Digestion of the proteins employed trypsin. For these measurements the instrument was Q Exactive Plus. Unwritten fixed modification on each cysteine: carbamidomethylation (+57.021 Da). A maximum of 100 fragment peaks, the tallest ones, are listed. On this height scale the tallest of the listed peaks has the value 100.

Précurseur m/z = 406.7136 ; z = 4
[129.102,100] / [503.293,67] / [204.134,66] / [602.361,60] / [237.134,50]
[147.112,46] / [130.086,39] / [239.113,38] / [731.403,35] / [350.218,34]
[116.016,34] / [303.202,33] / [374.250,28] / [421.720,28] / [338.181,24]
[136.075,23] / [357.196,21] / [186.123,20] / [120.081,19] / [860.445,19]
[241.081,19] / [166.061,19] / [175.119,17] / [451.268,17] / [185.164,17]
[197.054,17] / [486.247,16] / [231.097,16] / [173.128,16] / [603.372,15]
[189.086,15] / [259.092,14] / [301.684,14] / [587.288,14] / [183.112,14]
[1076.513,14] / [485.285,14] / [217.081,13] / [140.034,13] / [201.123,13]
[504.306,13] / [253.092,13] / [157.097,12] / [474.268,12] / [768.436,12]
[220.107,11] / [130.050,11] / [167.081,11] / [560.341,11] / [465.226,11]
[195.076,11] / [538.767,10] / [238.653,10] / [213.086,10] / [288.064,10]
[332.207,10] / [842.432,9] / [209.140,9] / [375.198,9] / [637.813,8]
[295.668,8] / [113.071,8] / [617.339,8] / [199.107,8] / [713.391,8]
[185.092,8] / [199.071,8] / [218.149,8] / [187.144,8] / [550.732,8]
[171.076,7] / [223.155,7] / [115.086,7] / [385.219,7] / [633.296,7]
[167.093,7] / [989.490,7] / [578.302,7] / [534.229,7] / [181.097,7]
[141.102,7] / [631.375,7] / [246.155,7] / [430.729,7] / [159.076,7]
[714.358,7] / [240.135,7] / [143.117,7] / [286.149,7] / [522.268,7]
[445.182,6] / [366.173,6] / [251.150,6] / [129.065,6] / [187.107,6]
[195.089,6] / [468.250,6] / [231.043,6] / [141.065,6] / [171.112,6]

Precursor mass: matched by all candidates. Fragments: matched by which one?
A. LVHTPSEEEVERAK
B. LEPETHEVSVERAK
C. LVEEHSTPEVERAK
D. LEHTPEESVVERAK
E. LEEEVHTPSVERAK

Candidate A: LVHTPSEEEVERAK. For the b and y ions, the match counts are 16 for A, 7 for B, 7 for C, 7 for D and 6 for E.

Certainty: 0.99
Fragment matches:
ion	m/z
y1-H2O	129.102
y1-NH3	130.086
y1	147.112
a2	185.164
y2-NH3	201.123
y2	218.149
y5^2	301.684
b3-H2O	332.207
int(VHT)	338.181
b3	350.218
y6-H2O^2	357.196
y3	374.250
int(VER)	385.219
y7-H2O^2	421.720
y7^2	430.729
b4	451.268
y4-H2O	485.285
y8-H2O^2	486.247
y4	503.293
y9^2	538.767
y10^2	587.288
y5	602.361
b6-H2O	617.339
y11^2	637.813
y6-H2O	713.391
y6	731.403
y7-H2O	842.432
y7	860.445
y8	989.490
y9	1076.513